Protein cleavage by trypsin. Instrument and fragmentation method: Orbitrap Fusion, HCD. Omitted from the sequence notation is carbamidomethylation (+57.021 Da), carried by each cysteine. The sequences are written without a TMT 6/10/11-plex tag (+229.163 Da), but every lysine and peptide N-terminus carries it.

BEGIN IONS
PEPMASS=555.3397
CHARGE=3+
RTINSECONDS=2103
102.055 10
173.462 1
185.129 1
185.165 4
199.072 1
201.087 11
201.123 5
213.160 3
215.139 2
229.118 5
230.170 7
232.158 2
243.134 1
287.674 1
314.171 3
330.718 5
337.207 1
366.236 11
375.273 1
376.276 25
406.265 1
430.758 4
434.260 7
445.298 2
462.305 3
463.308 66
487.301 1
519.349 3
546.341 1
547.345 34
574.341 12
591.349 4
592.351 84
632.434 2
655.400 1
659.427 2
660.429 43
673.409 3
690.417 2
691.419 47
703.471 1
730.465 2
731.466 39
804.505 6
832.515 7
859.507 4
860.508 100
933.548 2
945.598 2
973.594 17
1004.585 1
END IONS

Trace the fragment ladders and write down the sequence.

Precursor m/z 555.3397, charge 3+, neutral mass 1662.997 Da.

The y series is read from the C-terminus and starts from water plus a proton (19.018):
y1 376.276: +357.258 = K(+229.16)
y2 463.308: +87.032 = S
y3 592.351: +129.043 = E
y4 691.419: +99.068 = V
y5 804.505: +113.086 = L/I
y6 933.548: +129.043 = E
y7 1004.585: +71.037 = A
Intact peptide (MH+) less the final y ion: 659.42 = an unassigned stretch

b series from the N-terminal end, starting value H+ (1.007):
b2 434.260: +433.253 = a gap, perhaps F + G, after taking off the terminal +229.16
b3 547.345: +113.085 = L/I
b4 660.429: +113.084 = L/I
b5 731.466: +71.037 = A
b6 860.508: +129.042 = E
b7 973.594: +113.086 = L/I

Sequence with mass gaps: [433.253]LLAELVESK. Read L as L or I.

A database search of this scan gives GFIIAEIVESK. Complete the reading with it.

(tmt)-GF weighs 433.253, for the gap of 433.253.
Its calculated mass is 1662.996 Da, and the precursor gives 1662.997.

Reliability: confident, 99%
Marked peaks: E immonium 102.055 | internal IA 185.129 | internal IV-CO 185.165 | internal AE 201.087 | internal VE-CO 201.123 | internal IV 213.160 | internal EI-CO 215.139 | internal VE 229.118 | intact tag 230.170 | y2 2+ 232.158 | internal EI 243.134 | y3-H2O 2+ 287.674 | internal IAE 314.171 | y4-H2O 2+ 337.207 | y1 376.276 | a2 406.265 | b2 434.260 | y2-H2O 445.298 | y2 463.308 | a3 519.349 | b3 547.345 | y3-H2O 574.341 | y3 592.351 | a4 632.434 | b4 660.429 | y4-H2O 673.409 | y4 691.419 | a5 703.471 | b5 731.466 | y5 804.505 | a6 832.515 | b6 860.508 | y6 933.548 | a7 945.598 | b7 973.594 | y7 1004.585